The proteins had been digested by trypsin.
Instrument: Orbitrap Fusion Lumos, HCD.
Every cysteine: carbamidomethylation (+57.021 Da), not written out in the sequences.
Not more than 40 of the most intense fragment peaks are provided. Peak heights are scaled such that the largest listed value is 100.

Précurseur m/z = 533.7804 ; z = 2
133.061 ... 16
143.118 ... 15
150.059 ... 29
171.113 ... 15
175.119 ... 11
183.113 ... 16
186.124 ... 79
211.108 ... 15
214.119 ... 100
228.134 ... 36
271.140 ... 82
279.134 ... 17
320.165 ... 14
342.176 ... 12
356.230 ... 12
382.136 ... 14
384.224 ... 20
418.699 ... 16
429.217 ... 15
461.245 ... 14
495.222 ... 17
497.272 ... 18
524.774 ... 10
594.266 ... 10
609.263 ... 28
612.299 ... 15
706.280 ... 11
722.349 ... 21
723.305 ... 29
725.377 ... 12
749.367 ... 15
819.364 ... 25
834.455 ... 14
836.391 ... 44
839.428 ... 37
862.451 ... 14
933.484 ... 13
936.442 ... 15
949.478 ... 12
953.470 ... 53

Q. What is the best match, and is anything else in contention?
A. INNLDHELV, very strong

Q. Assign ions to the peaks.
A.
| m/z | ion |
|---|---|
| 211.108 | b2-NH3+ |
| 228.134 | b2+ |
| 342.176 | b3+ |
| 382.136 | int DHE |
| 418.699 | b7++ |
| 495.222 | int LDHE |
| 497.272 | y4+ |
| 524.774 | parent-H2O++ |
| 612.299 | y5+ |
| 725.377 | y6+ |
| 819.364 | b7-NH3+ |
| 836.391 | b7+ |
| 839.428 | y7+ |
| 936.442 | y8-NH3+ |
| 949.478 | b8+ |
| 953.470 | y8+ |

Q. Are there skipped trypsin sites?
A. None.

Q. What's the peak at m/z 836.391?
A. The signal at m/z 836.391 corresponds to b7+, namely the first 7 residues (INNLDHE), charge 1+.

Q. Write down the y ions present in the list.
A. y4, y5, y6, y7 and y8.